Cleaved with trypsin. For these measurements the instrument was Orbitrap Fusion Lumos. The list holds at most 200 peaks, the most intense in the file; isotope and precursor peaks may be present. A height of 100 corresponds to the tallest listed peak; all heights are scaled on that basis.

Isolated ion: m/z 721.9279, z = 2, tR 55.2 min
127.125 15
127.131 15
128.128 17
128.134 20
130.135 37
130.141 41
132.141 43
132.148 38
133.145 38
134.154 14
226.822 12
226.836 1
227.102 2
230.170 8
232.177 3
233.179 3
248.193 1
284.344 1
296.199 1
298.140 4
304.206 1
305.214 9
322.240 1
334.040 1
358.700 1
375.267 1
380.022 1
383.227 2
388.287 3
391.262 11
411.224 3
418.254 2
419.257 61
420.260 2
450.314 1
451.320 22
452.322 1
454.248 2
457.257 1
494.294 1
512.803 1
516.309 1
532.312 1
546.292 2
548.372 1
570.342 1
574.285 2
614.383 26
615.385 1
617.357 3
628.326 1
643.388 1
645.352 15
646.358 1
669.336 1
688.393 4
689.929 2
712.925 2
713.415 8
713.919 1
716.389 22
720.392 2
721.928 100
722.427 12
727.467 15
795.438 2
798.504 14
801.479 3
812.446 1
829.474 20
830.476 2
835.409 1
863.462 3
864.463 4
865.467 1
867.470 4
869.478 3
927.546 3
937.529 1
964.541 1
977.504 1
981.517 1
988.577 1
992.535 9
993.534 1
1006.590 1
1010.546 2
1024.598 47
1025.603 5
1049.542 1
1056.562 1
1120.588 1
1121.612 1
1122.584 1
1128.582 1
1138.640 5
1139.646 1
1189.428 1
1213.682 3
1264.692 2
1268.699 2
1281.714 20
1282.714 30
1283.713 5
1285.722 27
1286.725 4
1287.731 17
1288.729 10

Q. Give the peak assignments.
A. 127.125 is reporter ion; 127.131 is reporter ion; 128.128 is reporter ion; 128.134 is reporter ion; 130.135 is reporter ion; 130.141 is reporter ion; 132.141 is reporter ion; 132.148 is reporter ion; 133.145 is reporter ion; 134.154 is reporter ion; 227.102 is internal PE; 298.140 is internal PEA; 305.214 is tag ion; 391.262 is a1; 411.224 is internal PEAL; 419.257 is b1; 420.260 is b1 M+1; 451.320 is y1; 452.322 is y1 M+1; 512.803 is y6++; 516.309 is b2; 574.285 is internal PEALY; 614.383 is y2; 615.385 is y2 M+1; 617.357 is a3; 628.326 is b3-NH3; 645.352 is b3; 646.358 is b3 M+1; 688.393 is a4; 712.925 is precursor-H2O++; 713.415 is precursor-NH3++; 713.919 is precursor-NH3++ M+1; 716.389 is b4; 721.928 is precursor++; 722.427 is precursor++ M+1; 727.467 is y3; 798.504 is y4; 801.479 is a5; 812.446 is b5-NH3; 829.474 is b5; 830.476 is b5 M+1; 927.546 is y5; 964.541 is a6; 992.535 is b6; 993.534 is b6 M+1; 1006.590 is y6-H2O; 1024.598 is y6; 1025.603 is y6 M+1

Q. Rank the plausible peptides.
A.
- [TMTpro]-NPEALYK[TMTpro], probability 99%

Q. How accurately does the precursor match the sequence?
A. The calculated m/z is 721.9286, so the error is -0.9 ppm.